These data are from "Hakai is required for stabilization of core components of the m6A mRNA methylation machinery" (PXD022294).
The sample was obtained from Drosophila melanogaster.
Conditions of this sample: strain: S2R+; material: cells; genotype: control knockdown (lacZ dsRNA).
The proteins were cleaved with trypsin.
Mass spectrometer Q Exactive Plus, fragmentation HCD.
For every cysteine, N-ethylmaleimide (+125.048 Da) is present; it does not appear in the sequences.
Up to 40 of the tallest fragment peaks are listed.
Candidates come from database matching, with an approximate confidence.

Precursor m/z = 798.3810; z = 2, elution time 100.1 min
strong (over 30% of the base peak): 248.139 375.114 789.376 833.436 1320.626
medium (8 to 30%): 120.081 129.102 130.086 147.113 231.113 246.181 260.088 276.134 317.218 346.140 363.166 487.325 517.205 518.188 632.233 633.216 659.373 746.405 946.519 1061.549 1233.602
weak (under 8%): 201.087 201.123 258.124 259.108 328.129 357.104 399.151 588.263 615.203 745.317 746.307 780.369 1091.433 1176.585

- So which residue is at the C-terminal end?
  Lysine, written K.

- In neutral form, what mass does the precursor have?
  1594.747 Da [(m/z − 1.00728) × 2].

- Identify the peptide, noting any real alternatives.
  QFSGDDISSGDAVAVK 99%

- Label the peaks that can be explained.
  120.081: immonium F, 129.102: y1-H2O, 130.086: y1-NH3, 147.113: y1, 201.123: internal-IS, 246.181: y2, 248.139: a2, 258.124: b2-H2O, 259.108: b2-NH3, 260.088: internal-SGD, 276.134: b2, 317.218: y3, 346.140: b3-NH3, 363.166: b3, 375.114: internal-SGDD, 487.325: y5, 517.205: b5-H2O, 518.188: b5-NH3, 632.233: b6-H2O, 633.216: b6-NH3, 659.373: y7, 745.317: b7-H2O, 746.307: b7-NH3, 746.405: y8, 789.376: parent-H2O(2+), 833.436: y9, 946.519: y10, 1061.549: y11, 1091.433: b11-H2O, 1176.585: y12, 1233.602: y13, 1320.626: y14

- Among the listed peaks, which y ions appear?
  y1, y2, y3, y5, y7, y8, y9, y10, y11, y12, y13 and y14.

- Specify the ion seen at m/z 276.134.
  The peak at m/z 276.134 is the ion b2, which here means the first 2 residues (QF), charge 1+.